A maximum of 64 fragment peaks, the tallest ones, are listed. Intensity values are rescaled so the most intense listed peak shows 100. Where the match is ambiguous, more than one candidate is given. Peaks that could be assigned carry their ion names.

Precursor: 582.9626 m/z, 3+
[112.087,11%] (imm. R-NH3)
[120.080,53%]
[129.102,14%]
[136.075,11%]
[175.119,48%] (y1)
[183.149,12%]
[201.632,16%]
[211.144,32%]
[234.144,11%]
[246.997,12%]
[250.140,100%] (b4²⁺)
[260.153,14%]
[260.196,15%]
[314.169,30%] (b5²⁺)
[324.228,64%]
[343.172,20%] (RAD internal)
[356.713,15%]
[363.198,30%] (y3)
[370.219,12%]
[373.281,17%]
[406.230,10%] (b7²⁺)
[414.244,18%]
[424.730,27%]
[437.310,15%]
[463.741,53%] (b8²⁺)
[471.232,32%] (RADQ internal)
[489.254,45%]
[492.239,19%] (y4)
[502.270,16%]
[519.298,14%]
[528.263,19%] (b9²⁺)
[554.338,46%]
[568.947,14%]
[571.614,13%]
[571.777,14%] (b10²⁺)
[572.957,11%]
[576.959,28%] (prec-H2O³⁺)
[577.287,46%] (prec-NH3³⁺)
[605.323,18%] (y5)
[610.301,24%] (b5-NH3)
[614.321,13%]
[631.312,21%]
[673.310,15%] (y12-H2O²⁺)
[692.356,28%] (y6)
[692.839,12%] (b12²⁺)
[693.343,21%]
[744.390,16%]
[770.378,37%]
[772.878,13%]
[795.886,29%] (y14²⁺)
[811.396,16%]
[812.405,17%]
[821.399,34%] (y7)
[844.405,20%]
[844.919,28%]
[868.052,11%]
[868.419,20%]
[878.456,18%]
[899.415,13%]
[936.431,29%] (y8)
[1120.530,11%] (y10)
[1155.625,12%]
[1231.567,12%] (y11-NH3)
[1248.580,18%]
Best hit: RRADQLADESLESTR
Confidence in the match: 0.99
Mods: none | Backbone bonds with an ion: 10 of 14 | Organism: Homo sapiens

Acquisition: Sample from Homo sapiens. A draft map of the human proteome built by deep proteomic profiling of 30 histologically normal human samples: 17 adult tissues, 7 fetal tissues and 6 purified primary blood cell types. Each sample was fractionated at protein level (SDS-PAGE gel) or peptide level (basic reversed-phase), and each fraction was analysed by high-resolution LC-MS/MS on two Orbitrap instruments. Sample details: clinical group: histologically normal; time: adult; material: spinal cord; extract: basic reversed-phase peptide fractionation; method: basic reversed-phase fractionation, LTQ Orbitrap Elite; fraction: 16. How were the ions fragmented? By HCD.